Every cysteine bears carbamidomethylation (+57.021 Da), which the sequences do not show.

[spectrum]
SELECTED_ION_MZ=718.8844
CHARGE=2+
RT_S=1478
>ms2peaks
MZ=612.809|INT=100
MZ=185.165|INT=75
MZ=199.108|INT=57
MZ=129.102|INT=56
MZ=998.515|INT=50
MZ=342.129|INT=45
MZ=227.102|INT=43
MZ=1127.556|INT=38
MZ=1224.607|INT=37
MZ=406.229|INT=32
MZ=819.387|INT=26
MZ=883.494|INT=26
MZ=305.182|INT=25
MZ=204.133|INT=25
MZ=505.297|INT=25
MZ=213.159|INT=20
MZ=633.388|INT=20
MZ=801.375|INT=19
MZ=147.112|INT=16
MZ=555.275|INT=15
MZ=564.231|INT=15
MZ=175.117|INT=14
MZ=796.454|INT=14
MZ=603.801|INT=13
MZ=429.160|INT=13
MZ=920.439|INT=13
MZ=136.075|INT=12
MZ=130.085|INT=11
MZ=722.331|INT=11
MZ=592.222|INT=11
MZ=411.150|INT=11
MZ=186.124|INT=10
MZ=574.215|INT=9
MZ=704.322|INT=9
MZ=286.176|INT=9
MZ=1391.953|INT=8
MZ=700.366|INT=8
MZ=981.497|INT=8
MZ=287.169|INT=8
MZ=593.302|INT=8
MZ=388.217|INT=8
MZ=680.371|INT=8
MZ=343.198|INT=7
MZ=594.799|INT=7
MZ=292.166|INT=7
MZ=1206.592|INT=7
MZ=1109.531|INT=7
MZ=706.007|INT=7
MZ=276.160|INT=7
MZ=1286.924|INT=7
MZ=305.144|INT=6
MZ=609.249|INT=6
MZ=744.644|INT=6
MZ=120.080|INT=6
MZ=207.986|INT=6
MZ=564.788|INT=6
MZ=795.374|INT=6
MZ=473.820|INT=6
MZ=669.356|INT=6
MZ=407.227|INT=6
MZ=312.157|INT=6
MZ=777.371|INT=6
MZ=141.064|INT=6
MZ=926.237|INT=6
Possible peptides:
* VLPEDSYKVTTGK - 0.99
Modified residues: none
Chemical formula: C64H105N15O22
Theoretical neutral mass: 1435.7559 Da
Matched intensity: 75%
Bonds covered: 12 of 12
Observed mass: 1435.754 Da
Order not shown by the fragments: none
Fragment assignments: y1-H2O at 129.102 | y1-NH3 at 130.085 | imm Y at 136.075 | y1 at 147.112 | a2 at 185.165 | y2-H2O at 186.124 | int(PE-CO) at 199.108 | y2 at 204.133 | b2 at 213.159 | int(PE) at 227.102 | y3-H2O at 287.169 | int(YK) at 292.166 | y3 at 305.182 | int(PED) at 342.129 | y4-H2O at 388.217 | y4 at 406.229 | int(PEDS) at 429.160 | y5 at 505.297 | y10-H2O²⁺ at 555.275 | int(PEDSY) at 592.222 | y11-H2O²⁺ at 603.801 | y11²⁺ at 612.809 | y6 at 633.388 | y12²⁺ at 669.356 | y7 at 796.454 | y8 at 883.494 | y9-NH3 at 981.497 | y9 at 998.515 | y10-H2O at 1109.531 | y10 at 1127.556 | y11-H2O at 1206.592 | y11 at 1224.607

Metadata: The sample: run type: standard. Fragmentation type: HCD. Source: synthetic peptides.